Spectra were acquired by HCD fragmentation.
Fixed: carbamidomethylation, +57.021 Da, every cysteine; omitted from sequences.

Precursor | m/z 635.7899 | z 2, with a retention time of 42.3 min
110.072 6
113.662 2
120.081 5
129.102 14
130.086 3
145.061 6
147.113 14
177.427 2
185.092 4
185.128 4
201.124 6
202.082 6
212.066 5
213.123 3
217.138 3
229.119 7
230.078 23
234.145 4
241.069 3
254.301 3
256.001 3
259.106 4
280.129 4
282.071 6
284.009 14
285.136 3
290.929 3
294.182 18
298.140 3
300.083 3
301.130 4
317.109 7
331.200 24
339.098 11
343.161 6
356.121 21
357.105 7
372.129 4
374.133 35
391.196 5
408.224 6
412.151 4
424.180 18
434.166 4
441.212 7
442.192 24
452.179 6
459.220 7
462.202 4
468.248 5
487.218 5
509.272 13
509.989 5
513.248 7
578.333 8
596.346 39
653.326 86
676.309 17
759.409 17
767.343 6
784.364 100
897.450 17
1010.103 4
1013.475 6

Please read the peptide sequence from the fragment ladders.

The precursor's neutral mass is 1269.565 Da, given m/z 635.7899 and charge 2+.

From a start of water plus a proton (19.018), the y ions read from the C-terminal end:
y1 147.113: +128.095 = K
y2 294.182: +147.069 = F
y3 408.224: +114.042 = N
y4 509.272: +101.048 = T
y6 653.326: +144.054 = a gap that fits G + S (order open)
y7 784.364: +131.038 = M
y8 897.450: +113.086 = L/I
Beyond the last y ion, up to the whole peptide (MH+): 373.12 = a stretch that the mass alone does not identify

b series from the N-terminal end, starting value H+ (1.007):
b2 145.061: +144.054 = a gap that fits G + S (order open)
b3 259.106: +114.045 = N
b4 374.133: +115.027 = D
b5 487.218: +113.085 = L/I

Combined: [gap 144.054]NDLM[gap 144.054]TNFK. These steps give only the mass of each gap. L is written for L/I.

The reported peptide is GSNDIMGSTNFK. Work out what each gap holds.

144.054 Da is GS, whose residues add up to 144.053.
144.054 Da is GS, whose residues add up to 144.053.
The peptide's calculated mass is 1269.566 Da.

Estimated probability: 99%
Peaks accounted for:
- 120.081: Imm-F
- 129.102: y1-H2O
- 130.086: y1-NH3
- 145.061: b2
- 147.113: y1
- 202.082: int SN
- 230.078: int ND
- 259.106: b3
- 294.182: y2
- 317.109: int SND
- 343.161: int NDI
- 356.121: b4-H2O
- 357.105: b4-NH3
- 374.133: b4
- 391.196: y3-NH3
- 408.224: y3
- 459.220: a5
- 487.218: b5
- 509.272: y4
- 653.326: y6
- 767.343: y7-NH3
- 784.364: y7
- 897.450: y8
Another precursor seems to contribute: VEFHYPPAPSK, 2+, precursor 636.33. Ions: b2 229.119, y2 234.145, y3 331.200, b4 513.248, b5 676.309, y7 759.409